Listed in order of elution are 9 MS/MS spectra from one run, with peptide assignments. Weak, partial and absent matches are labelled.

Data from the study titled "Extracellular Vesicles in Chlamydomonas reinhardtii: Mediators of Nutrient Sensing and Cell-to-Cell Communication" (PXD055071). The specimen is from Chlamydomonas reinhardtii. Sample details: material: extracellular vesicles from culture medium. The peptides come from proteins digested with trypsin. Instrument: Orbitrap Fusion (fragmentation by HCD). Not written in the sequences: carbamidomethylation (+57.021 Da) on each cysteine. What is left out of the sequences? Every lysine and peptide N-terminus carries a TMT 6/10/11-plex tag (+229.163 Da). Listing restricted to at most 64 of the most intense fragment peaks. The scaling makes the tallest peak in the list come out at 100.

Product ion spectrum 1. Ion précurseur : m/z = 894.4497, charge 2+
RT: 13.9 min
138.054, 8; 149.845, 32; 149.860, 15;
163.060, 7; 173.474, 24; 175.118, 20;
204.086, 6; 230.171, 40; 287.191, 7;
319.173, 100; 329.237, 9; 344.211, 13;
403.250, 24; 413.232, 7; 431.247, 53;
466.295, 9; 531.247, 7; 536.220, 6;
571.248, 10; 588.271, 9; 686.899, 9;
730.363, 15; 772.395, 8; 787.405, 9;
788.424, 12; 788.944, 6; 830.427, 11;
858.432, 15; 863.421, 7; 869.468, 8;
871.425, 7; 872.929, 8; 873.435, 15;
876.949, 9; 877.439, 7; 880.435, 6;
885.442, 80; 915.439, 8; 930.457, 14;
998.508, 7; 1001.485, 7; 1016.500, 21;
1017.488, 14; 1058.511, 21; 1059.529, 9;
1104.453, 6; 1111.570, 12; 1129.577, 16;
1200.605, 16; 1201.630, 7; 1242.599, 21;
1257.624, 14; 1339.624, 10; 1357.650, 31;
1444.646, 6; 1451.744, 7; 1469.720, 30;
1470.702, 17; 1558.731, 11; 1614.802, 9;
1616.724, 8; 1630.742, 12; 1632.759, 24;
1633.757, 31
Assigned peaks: y1 = 175.12, cleaved tag = 230.17, b1 = 287.19, y3 = 319.17, b2 = 344.21, a3 = 403.25, b3-H2O = 413.23, b3 = 431.25, y5 = 531.25, y6-NH3 = 571.25, y6 = 588.27, b5 = 730.36, y8 = 772.40, b6 = 787.41, a7 = 830.43, b7 = 858.43, y9 = 873.44, precursor-H2O(2+) = 885.44, b8 = 915.44, y10 = 930.46, b9-H2O = 998.51, y11 = 1001.49, b9 = 1016.50, y12 = 1058.51, b10-H2O = 1111.57, b10 = 1129.58, b11 = 1200.61, y13-H2O = 1242.60, b12 = 1257.62, y14-H2O = 1339.62, y14 = 1357.65, y15 = 1444.65, b14 = 1469.72
Peptide call: GGSPW[Oxidation]GAGTLAGPDGSR
Probability: 65%
Lower-ranked matches: GGSP[Oxidation]WGAGTLAGPDGSR 10%; something else 25%
The fragments leave the site open.
Precursor neutral mass: 1786.885 Da

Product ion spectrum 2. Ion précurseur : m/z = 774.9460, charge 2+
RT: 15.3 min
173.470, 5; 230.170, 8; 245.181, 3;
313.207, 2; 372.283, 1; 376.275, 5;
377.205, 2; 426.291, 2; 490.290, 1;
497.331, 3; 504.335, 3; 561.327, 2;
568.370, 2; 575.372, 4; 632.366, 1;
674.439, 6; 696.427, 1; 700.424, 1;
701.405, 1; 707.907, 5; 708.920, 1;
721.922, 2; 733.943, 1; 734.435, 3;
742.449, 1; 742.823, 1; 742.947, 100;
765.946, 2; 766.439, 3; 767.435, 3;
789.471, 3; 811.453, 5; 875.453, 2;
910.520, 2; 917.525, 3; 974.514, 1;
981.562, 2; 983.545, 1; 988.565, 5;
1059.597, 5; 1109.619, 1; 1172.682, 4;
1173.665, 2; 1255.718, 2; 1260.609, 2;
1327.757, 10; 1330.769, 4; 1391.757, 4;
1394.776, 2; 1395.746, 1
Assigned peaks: cleaved tag = 230.17, y1 = 376.28, b1 = 377.21, b2-CH4SO = 426.29, b2 = 490.29, b3-CH4SO = 497.33, y2 = 504.34, b3 = 561.33, b4-CH4SO = 568.37, y3 = 575.37, b4 = 632.37, y4 = 674.44, b5-CH4SO = 696.43, precursor-CH4SO(2+) = 742.95, precursor-H2O(2+) = 765.95, y5 = 789.47, b6-CH4SO = 811.45, b6 = 875.45, b7-CH4SO = 910.52, y6 = 917.53, b7 = 974.51, b8-CH4SO = 981.56, y7 = 988.57, y8 = 1059.60, b9-CH4SO = 1109.62, y9 = 1172.68
Peptide call: M[Oxidation]LAAQDVAQK
Probability: 99%
Lower-ranked matches: -
Modifications: oxidation on M1
Chemical formula: C61[13C]8H119N15[15N]2O20S
Mass error: +1.8 ppm
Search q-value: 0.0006
Protein match: Small ribosomal subunit protein uS11 (RPS14, P46295)
Precursor neutral mass: 1547.877 Da
Peptide ends: one end was not made by the enzyme

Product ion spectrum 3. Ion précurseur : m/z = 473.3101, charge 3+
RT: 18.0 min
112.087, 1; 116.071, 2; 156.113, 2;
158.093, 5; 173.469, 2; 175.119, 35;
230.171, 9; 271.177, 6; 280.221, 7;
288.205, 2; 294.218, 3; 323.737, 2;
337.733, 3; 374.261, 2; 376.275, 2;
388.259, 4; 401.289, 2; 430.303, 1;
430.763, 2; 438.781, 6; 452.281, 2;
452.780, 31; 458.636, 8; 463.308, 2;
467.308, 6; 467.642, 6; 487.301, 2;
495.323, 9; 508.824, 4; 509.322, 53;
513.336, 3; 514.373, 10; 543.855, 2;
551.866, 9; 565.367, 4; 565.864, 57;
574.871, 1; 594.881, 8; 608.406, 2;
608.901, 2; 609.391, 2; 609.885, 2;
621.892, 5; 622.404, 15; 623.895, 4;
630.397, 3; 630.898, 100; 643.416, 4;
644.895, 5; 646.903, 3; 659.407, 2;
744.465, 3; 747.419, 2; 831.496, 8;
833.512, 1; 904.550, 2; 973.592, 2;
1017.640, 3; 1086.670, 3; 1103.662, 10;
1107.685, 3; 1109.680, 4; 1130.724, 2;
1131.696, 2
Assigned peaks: immonium R-NH3 = 112.09, y1-NH3 = 158.09, y1 = 175.12, cleaved tag = 230.17, y2-NH3 = 271.18, y2 = 288.21, b1(2+) = 294.22, b2(2+) = 337.73, b3(2+) = 388.26, y3 = 401.29, b4(2+) = 452.78, precursor-H2O(3+) = 467.31, precursor-H2O(3+)+i = 467.64, b5(2+) = 509.32, y4 = 514.37, b6(2+) = 565.86, b7(2+) = 622.40, y5 = 643.42, y6 = 744.47, y7 = 831.50, b4 = 904.55, b5 = 1017.64, b6 = 1130.72
Peptide call: KSTELLIR
Probability: 99%
Lower-ranked matches: -
Modifications: only the fixed ones
Chemical formula: C58[13C]8H118N14[15N]2O17
Mass error: +1.0 ppm
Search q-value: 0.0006
Precursor neutral mass: 1416.908 Da
Peptide ends: one end was not made by the enzyme

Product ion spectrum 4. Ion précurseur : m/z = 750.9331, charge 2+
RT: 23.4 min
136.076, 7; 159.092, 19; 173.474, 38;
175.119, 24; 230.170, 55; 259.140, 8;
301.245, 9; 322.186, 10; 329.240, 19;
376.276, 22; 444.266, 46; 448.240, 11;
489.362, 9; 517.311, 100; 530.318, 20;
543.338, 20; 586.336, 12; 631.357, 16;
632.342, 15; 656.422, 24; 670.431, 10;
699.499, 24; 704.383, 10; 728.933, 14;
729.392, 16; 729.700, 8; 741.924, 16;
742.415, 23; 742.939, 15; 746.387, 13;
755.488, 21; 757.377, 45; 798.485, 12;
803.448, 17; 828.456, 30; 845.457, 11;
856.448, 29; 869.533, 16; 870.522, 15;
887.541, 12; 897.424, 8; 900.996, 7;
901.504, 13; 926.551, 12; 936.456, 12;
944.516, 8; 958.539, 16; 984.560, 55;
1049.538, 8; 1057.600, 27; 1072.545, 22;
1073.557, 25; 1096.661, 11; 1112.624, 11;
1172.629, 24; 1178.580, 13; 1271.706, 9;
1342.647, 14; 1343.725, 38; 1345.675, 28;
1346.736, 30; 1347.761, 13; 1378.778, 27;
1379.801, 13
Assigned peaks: y1 = 175.12, cleaved tag = 230.17, y2-NH3 = 259.14, a1 = 301.25, b1 = 329.24, b2 = 444.27, y5 = 517.31, b3 = 543.34, y6 = 632.34, b4 = 656.42, precursor-H2O(2+) = 741.92, precursor-NH3(2+) = 742.42, y7 = 746.39, b5 = 755.49, y8 = 845.46, b6 = 869.53, y9 = 958.54, b7 = 984.56, y10 = 1057.60, b9 = 1112.62, y11 = 1172.63
Peptide call: VDVLVNN[Deamidated]AGITR
Probability: 95%
Lower-ranked matches: -
Modifications: deamidation on N7
Chemical formula: C62[13C]4H114N17[15N]O21
Mass error: +0.4 ppm
Protein match: 3-oxoacyl-[acyl-carrier-protein] reductase (CHLRE_03g172000v5, Q84X75)
Precursor neutral mass: 1499.852 Da

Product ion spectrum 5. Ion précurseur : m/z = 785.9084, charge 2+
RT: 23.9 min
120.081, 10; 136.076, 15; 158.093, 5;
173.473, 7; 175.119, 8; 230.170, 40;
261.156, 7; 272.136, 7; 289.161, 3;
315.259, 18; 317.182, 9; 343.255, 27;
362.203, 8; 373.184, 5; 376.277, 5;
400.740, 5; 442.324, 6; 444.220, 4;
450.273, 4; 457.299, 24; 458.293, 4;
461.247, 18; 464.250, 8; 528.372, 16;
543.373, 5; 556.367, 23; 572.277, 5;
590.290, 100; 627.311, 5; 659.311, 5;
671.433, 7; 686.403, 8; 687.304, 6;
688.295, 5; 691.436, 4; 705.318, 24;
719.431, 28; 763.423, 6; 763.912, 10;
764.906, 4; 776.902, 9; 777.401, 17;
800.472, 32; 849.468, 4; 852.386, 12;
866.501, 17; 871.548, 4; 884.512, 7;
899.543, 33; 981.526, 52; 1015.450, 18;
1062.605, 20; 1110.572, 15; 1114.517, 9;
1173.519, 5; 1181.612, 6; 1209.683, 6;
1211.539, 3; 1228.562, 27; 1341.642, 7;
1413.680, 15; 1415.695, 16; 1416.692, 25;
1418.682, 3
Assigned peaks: immonium F = 120.08, immonium Y = 136.08, y1-NH3 = 158.09, y1 = 175.12, cleaved tag = 230.17, y3-NH3 = 272.14, y3 = 289.16, a1 = 315.26, b1 = 343.26, y4-NH3 = 373.18, y5-NH3 = 444.22, b2 = 457.30, y5 = 461.25, a3 = 528.37, b3 = 556.37, y6-H2O = 572.28, y6 = 590.29, y7-H2O = 687.30, y7-NH3 = 688.30, a4 = 691.44, y7 = 705.32, b4 = 719.43, precursor-H2O(2+) = 776.90, precursor-NH3(2+) = 777.40, b5-NH3 = 849.47, y8 = 852.39, b5 = 866.50, b6 = 981.53, y9 = 1015.45, b7 = 1110.57, y10 = 1114.52, b8 = 1181.61, y11-NH3 = 1211.54, y11 = 1228.56
Peptide call: INVYFN[Deamidated]EATGGR
Probability: 99%
Lower-ranked matches: -
Modifications: deamidation on N6
Chemical formula: C67[13C]4H108N17[15N]O22
Mass error: +2.1 ppm
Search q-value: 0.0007
Protein match: Tubulin beta-1/beta-2 chain (TUBB1, P04690)
Precursor neutral mass: 1569.802 Da

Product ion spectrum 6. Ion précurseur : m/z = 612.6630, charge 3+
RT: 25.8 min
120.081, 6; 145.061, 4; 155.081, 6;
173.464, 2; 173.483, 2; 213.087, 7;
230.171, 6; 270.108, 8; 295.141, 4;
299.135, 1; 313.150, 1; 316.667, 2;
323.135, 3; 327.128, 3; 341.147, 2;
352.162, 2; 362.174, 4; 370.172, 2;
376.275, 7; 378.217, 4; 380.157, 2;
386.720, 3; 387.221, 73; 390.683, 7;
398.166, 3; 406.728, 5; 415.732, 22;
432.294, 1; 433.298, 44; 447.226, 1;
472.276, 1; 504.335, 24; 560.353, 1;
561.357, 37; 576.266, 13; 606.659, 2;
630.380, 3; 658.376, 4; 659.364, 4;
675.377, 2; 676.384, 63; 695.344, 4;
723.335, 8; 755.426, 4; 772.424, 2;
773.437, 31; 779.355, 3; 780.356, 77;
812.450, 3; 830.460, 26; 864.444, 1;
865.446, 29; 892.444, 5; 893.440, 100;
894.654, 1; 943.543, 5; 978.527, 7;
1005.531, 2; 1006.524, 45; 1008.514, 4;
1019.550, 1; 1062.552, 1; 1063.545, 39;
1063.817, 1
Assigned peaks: immonium F = 120.08, int. GP = 155.08, int. PN[Deamidated] = 213.09, cleaved tag = 230.17, int. GPN[Deamidated] = 270.11, int. GPN[Deamidated]G = 327.13, int. PN[Deamidated]GA = 341.15, y1 = 376.28, y6(2+) = 387.22, int. PN[Deamidated]GAG = 398.17, y7(2+) = 415.73, y2 = 433.30, y8(2+) = 472.28, y3 = 504.34, y4 = 561.36, b3 = 576.27, precursor-H2O(3+) = 606.66, y5-NH3 = 659.36, y5 = 676.38, a4 = 695.34, b4 = 723.34, y6 = 773.44, b5 = 780.36, y7 = 830.46, a6 = 865.45, b6 = 893.44, y8 = 943.54, a7 = 978.53, b7 = 1006.52, b8 = 1063.55
Peptide call: GECFGLLGPN[Deamidated]GAGK
Probability: 99%
Lower-ranked matches: -
Modifications: deamidation on N10
Chemical formula: C75[13C]8H132N18[15N]2O24S
Mass error: +1.0 ppm
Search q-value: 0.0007
Precursor neutral mass: 1834.967 Da

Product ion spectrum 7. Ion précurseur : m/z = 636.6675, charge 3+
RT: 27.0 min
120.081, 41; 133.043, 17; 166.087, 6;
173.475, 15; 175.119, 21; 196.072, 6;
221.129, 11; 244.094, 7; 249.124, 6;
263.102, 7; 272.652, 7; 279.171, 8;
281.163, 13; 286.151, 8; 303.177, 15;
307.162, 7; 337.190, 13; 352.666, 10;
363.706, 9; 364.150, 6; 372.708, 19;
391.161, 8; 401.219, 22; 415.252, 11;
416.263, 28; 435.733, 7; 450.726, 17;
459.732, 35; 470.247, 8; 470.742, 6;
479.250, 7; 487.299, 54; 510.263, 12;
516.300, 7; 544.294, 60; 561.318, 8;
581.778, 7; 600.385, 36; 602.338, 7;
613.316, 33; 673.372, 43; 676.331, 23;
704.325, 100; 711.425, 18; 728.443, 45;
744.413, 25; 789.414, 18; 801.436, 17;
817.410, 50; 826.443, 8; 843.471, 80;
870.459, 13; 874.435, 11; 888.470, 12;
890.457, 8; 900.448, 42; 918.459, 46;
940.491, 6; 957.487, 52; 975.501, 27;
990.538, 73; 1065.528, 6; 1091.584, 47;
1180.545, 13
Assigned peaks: immonium F = 120.08, immonium C(cam) = 133.04, y1 = 175.12, int. TF-CO = 221.13, int. DQ = 244.09, int. TF = 249.12, int. FD = 263.10, y2-NH3 = 286.15, y2 = 303.18, int. TFD = 364.15, int. FDQ = 391.16, b3 = 415.25, y3 = 416.26, y4 = 487.30, a4 = 516.30, b4 = 544.29, y5 = 600.39, a5 = 676.33, b5 = 704.33, y6 = 728.44, a6 = 789.41, b6 = 817.41, y7-NH3 = 826.44, y7 = 843.47, a7 = 890.46, b7-H2O = 900.45, b7 = 918.46, y8 = 990.54, b8 = 1065.53, y9 = 1091.58, b9 = 1180.55
Peptide call: AGGECLTFDQLALQR
Probability: 99%
Lower-ranked matches: -
Modifications: only the fixed ones
Chemical formula: C79[13C]4H135N22[15N]O26S
Mass error: +1.7 ppm
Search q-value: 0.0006
Protein match: Large ribosomal subunit protein uL15/eL18 domain-containing protein (CHLRE_12g512600v5, A8IKZ2)
Precursor neutral mass: 1906.981 Da

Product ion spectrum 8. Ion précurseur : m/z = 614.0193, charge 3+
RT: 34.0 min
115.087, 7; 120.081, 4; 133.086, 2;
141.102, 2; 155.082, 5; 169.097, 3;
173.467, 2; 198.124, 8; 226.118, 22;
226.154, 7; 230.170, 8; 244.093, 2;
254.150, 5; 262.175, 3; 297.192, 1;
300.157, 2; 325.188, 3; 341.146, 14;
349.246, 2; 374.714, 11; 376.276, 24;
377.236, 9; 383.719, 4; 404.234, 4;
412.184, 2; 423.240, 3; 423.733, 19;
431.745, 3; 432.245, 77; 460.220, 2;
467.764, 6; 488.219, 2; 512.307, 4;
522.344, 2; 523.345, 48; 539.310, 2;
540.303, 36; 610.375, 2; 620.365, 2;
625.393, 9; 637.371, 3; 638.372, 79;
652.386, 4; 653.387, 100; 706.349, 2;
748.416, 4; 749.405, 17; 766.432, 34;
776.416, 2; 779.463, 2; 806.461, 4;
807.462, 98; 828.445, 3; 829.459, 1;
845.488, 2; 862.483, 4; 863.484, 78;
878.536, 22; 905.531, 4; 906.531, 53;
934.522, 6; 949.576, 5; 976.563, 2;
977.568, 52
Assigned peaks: immonium F = 120.08, int. AP-CO = 141.10, int. PG = 155.08, int. AP = 169.10, int. PQ-CO = 198.12, int. PQ = 226.12, cleaved tag = 230.17, int. QD = 244.09, int. PGV = 254.15, y2(2+) = 262.18, int. PGVA = 325.19, int. PQD = 341.15, a1 = 349.25, y4-H2O(2+) = 374.71, y1 = 376.28, b1 = 377.24, y4(2+) = 383.72, int. APQD = 412.18, y5-H2O(2+) = 423.24, y5-NH3(2+) = 423.73, y5(2+) = 432.25, y6(2+) = 467.76, int. PQDF = 488.22, a2 = 512.31, y2 = 523.35, b2 = 540.30, y3-H2O = 620.37, a3 = 625.39, y3 = 638.37, b3 = 653.39, y4-H2O = 748.42, y4-NH3 = 749.41, y4 = 766.43, a5 = 779.46, b5 = 807.46, y5 = 863.48, a6 = 878.54, b6 = 906.53, y6 = 934.52, a7 = 949.58, b7 = 977.57
Peptide call: FYLPGVAPQDFK
Probability: 99%
Lower-ranked matches: -
Modifications: only the fixed ones
Chemical formula: C84[13C]8H136N16[15N]2O21
Mass error: +1.3 ppm
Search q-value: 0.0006
Protein match: Transmembrane 9 superfamily member (CHLRE_10g439850v5, A8IIL1)
Precursor neutral mass: 1839.036 Da
Peptide ends: one end was not made by the enzyme

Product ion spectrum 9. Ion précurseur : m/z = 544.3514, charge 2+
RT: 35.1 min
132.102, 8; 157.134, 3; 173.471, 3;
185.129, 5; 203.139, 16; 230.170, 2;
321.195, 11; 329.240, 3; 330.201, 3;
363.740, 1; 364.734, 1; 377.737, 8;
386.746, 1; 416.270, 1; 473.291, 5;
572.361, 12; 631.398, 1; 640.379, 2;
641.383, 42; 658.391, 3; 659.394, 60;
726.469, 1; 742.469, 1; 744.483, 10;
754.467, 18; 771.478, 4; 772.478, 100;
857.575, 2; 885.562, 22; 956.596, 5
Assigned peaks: y1 = 132.10, y2-H2O = 185.13, y2 = 203.14, cleaved tag = 230.17, b1 = 329.24, b2 = 416.27, b3 = 473.29, b4 = 572.36, a5 = 631.40, b5-H2O = 641.38, b5 = 659.39, a6 = 744.48, b6-H2O = 754.47, b6 = 772.48, b7 = 885.56, b8 = 956.60
Peptide call: VSGVSLLAL
Probability: 99%
Lower-ranked matches: -
Modifications: only the fixed ones
Chemical formula: C47[13C]4H91N10[15N]O14
Mass error: +2.8 ppm
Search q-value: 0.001
Protein match: Uncharacterized protein (CHLRE_12g504200v5, A8IJQ4)
Precursor neutral mass: 1086.688 Da
Peptide ends: one end was not made by the enzyme